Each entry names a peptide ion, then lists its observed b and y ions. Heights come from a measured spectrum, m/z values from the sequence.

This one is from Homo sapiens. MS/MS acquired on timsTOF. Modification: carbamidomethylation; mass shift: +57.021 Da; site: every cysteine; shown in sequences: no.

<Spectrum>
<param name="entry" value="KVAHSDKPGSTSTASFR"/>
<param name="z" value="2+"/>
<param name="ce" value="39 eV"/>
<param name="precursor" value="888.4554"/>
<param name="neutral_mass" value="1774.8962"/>
<mz>638.326 766.421 1010.490 1253.612 1340.644</mz>
<intensity>100 86 73 95 33</intensity>
<ann>"b6" "b7" "y10" "y12" "y13"</ann>
</Spectrum>

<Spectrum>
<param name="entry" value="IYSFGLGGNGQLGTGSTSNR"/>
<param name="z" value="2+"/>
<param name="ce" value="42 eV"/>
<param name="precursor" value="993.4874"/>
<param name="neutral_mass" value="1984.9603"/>
<mz>277.155 289.162 364.187 376.194 477.242 564.274 568.277 621.295 681.361 722.343 738.382 779.364 795.404 892.448 909.446 966.468 1020.507 1077.528 1094.526 1248.593 1264.632 1305.614 1418.698 1475.720 1509.733</mz>
<intensity>42 89 54 33 35 78 43 65 100 100 40 18 60 26 37 32 21 39 46 21 24 54 47 30 38</intensity>
<ann>"b2" "y2" "b3" "y3" "y4" "y5" "b5" "y6" "b6" "y7" "b7" "y8" "b8" "y9" "b9" "b10" "y10" "y11" "b11" "y13" "b13" "y14" "y15" "y16" "b16"</ann>
</Spectrum>

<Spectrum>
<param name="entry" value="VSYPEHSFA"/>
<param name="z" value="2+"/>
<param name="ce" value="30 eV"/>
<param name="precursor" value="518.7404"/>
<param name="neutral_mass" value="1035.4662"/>
<mz>461.214 590.257 687.310 850.373 937.405</mz>
<intensity>51 100 38 59 57</intensity>
<ann>"y4" "y5" "y6" "y7" "y8"</ann>
</Spectrum>

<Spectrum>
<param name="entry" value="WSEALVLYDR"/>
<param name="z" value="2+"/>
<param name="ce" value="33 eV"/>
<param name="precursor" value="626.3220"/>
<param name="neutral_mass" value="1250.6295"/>
<mz>274.119 403.161 453.209 474.198 566.293 587.282 665.362 686.351 778.446 849.483 978.525 1065.557</mz>
<intensity>81 36 67 45 100 32 50 32 71 24 50 26</intensity>
<ann>"b2" "b3" "y3" "b4" "y4" "b5" "y5" "b6" "y6" "y7" "y8" "y9"</ann>
</Spectrum>

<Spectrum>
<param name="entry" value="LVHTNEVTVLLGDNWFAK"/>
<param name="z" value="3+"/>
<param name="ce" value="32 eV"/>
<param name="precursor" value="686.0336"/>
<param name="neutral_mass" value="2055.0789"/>
<mz>350.219 365.218 447.738 475.740 497.272 532.282 551.298 553.814 565.309 610.356 632.340 665.341 694.352 780.367 793.420 803.417 837.389 846.441 853.941 894.468 950.473 993.536 1063.557 1106.620 1162.625</mz>
<intensity>33 33 31 43 21 29 30 21 10 22 17 8 23 18 49 25 100 9 30 16 33 15 51 30 10</intensity>
<ann>"b3" "y3" "b8(2+)" "y8(2+)" "b9(2+)" "y9(2+)" "y4" "b10(2+)" "b5" "b11(2+)" "y11(2+)" "y5" "b6" "y6" "b7" "y14(2+)" "y7" "b15(2+)" "y15(2+)" "b8" "y8" "b9" "y9" "b10" "y10"</ann>
</Spectrum>

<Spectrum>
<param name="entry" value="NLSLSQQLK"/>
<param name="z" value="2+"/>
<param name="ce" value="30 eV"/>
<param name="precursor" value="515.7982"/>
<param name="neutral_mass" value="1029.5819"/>
<mz>228.134 260.197 315.166 388.255 428.250 515.282 516.314 603.346 643.341 716.430 771.400 803.462 884.484 916.546</mz>
<intensity>8 3 3 9 4 8 6 44 2 15 2 100 3 7</intensity>
<ann>"b2" "y2" "b3" "y3" "b4" "b5" "y4" "y5" "b6" "y6" "b7" "y7" "b8" "y8"</ann>
</Spectrum>

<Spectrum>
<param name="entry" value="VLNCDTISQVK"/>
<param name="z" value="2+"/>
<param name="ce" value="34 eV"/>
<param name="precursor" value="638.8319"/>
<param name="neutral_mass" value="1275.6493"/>
<mz>374.240 461.272 487.233 574.356 675.404 703.308 790.430 950.461 1064.504 1130.551 1177.588</mz>
<intensity>49 69 100 54 69 42 71 62 74 57 31</intensity>
<ann>"y3" "y4" "b4" "y5" "y6" "b6" "y7" "y8" "y9" "b10" "y10"</ann>
</Spectrum>

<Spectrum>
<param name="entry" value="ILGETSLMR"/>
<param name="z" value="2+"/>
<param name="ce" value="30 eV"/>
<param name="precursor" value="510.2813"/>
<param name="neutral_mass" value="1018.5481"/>
<mz>227.175 306.159 413.239 419.243 506.276 607.323 736.366 793.387 906.471</mz>
<intensity>11 13 11 15 24 14 6 100 10</intensity>
<ann>"b2" "y2" "b4" "y3" "y4" "y5" "y6" "y7" "y8"</ann>
</Spectrum>

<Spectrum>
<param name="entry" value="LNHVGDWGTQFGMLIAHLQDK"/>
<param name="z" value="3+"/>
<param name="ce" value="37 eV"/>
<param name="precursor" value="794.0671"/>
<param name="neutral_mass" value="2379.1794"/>
<mz>365.193 390.198 412.735 464.262 469.277 503.282 521.283 554.762 563.308 636.310 636.842 640.341 656.807 700.871 711.378 722.327 778.869 779.906 822.389 824.462 835.411 879.411 937.547 958.970 980.458 996.001 1008.504 1068.587 1077.033 1108.517 1117.544 1125.609 1272.677</mz>
<intensity>53 71 55 84 79 40 77 73 37 31 83 20 99 49 96 34 62 100 61 33 80 50 33 78 44 44 77 50 61 55 66 47 25</intensity>
<ann>"b3" "y3" "y7(2+)" "b4" "y8(2+)" "y4" "b5" "b10(2+)" "y10(2+)" "b6" "y11(2+)" "y5" "b12(2+)" "y12(2+)" "y6" "b13(2+)" "b14(2+)" "y14(2+)" "b7" "y7" "b15(2+)" "b8" "y8" "y17(2+)" "b9" "b18(2+)" "y18(2+)" "y9" "y19(2+)" "b10" "b20(2+)" "y10" "y11"</ann>
</Spectrum>

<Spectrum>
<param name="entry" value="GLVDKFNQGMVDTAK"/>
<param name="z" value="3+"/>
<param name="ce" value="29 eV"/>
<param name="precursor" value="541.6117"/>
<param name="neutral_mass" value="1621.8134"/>
<mz>319.198 385.208 434.225 480.251 533.293 619.814 660.372 664.333 677.327 703.343 721.355 726.861 774.414 849.413 959.495 963.456 1110.525</mz>
<intensity>32 69 66 27 40 81 42 56 59 30 48 100 46 44 13 46 24</intensity>
<ann>"y3" "b4" "y4" "b9(2+)" "y5" "y11(2+)" "b6" "y6" "y12(2+)" "b13(2+)" "y7" "y13(2+)" "b7" "y8" "b9" "y9" "y10"</ann>
</Spectrum>

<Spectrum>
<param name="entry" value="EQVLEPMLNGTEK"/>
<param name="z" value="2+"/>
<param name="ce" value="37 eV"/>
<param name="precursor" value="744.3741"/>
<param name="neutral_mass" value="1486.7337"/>
<mz>258.108 276.155 357.177 434.225 470.261 548.267 599.304 661.352 696.356 792.392 889.445 940.481 1018.487 1131.571 1230.640</mz>
<intensity>32 16 56 16 41 24 14 29 22 12 100 8 74 55 18</intensity>
<ann>"b2" "y2" "b3" "y4" "b4" "y5" "b5" "y6" "b6" "y7" "y8" "b8" "y9" "y10" "y11"</ann>
</Spectrum>

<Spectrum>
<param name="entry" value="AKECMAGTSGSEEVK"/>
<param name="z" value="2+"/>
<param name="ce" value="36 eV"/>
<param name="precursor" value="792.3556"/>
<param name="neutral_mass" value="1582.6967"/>
<mz>620.253 648.320 691.290 735.352 836.400 849.359 893.421 1255.529 1338.530 1437.599</mz>
<intensity>82 33 100 89 49 39 86 57 53 90</intensity>
<ann>"b5" "y6" "b6" "y7" "y8" "b8" "y9" "y12" "b13" "b14"</ann>
</Spectrum>

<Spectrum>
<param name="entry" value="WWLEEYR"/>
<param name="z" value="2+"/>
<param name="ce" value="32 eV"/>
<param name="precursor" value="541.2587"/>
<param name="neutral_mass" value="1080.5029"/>
<mz>338.182 373.166 467.225 486.250 596.267 615.293 709.352 895.431</mz>
<intensity>50 37 35 19 96 19 72 100</intensity>
<ann>"y2" "b2" "y3" "b3" "y4" "b4" "y5" "y6"</ann>
</Spectrum>

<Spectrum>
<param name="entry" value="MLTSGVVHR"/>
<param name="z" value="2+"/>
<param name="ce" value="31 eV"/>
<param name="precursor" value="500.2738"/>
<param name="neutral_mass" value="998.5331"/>
<mz>245.132 312.178 346.180 411.246 490.233 510.315 567.336 589.301 654.368 688.370 755.416 868.500</mz>
<intensity>7 10 8 25 3 7 38 4 61 5 100 21</intensity>
<ann>"b2" "y2" "b3" "y3" "b5" "y4" "y5" "b6" "y6" "b7" "y7" "y8"</ann>
</Spectrum>